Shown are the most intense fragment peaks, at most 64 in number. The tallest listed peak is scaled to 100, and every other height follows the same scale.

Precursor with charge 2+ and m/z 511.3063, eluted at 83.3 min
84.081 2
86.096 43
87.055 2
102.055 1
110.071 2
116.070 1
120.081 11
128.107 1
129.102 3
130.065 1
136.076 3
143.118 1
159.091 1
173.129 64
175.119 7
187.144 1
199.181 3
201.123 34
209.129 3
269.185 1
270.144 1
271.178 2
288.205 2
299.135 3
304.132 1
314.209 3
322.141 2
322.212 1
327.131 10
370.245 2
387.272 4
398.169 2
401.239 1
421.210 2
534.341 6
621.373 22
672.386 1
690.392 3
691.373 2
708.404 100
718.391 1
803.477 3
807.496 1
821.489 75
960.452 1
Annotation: 86.096 = imm(L/I) | 120.081 = imm(F) | 173.129 = a2 | 175.119 = y1 | 201.123 = b2 | 271.178 = y2-NH3 | 288.205 = y2 | 304.132 = SSF-H2O internal | 314.209 = b3 | 322.141 = SSF internal | 370.245 = y3-NH3 | 387.272 = y3 | 401.239 = b4 | 421.210 = SSFV internal | 534.341 = y4 | 621.373 = y5 | 690.392 = y6-H2O | 691.373 = y6-NH3 | 708.404 = y6 | 803.477 = y7-H2O | 821.489 = y7
Match: SLISSFVLR, 0.99
Precursor mass error: +1.2 ppm | Intensity explained: 89% | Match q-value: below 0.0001 | Neutral mass: 1020.598 Da | Stretches of unproven order: S1-L2

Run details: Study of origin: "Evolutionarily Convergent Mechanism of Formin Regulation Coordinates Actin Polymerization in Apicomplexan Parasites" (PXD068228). The biological material was derived from Toxoplasma gondii ME49. The sample: strain: ME49; extract: in-gel tryptic digest. The digest was prepared with trypsin. The data come from Orbitrap Eclipse.